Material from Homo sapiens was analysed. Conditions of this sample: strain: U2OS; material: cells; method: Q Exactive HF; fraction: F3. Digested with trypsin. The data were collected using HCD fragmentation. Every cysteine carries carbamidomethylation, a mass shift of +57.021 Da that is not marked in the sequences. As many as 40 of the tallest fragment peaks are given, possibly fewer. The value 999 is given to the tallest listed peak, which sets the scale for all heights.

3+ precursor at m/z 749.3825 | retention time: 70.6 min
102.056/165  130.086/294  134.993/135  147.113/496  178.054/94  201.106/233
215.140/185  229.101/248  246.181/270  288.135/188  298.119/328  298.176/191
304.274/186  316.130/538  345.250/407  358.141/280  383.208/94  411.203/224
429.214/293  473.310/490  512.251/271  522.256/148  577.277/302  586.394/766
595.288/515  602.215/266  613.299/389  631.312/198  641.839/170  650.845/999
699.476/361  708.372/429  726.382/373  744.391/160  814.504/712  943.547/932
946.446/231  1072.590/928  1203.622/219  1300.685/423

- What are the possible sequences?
  EWITTISDPMEEDILQVVK
Chance of being right: 99%

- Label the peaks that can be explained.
  102.056 → a1
130.086 → y1-NH3
147.113 → y1
201.106 → int PM-CO
215.140 → int IT
229.101 → int PM
246.181 → y2
288.135 → a2
298.119 → b2-H2O
316.130 → b2
345.250 → y3
358.141 → int PME
411.203 → b3-H2O
429.214 → b3
473.310 → y4
512.251 → b4-H2O
586.394 → y5
602.215 → int PMEED
613.299 → b5-H2O
631.312 → b5
641.839 → y11-H2O(2+)
650.845 → y11(2+)
699.476 → y6
726.382 → b6-H2O
744.391 → b6
814.504 → y7
943.547 → y8
946.446 → b8
1072.590 → y9
1203.622 → y10
1300.685 → y11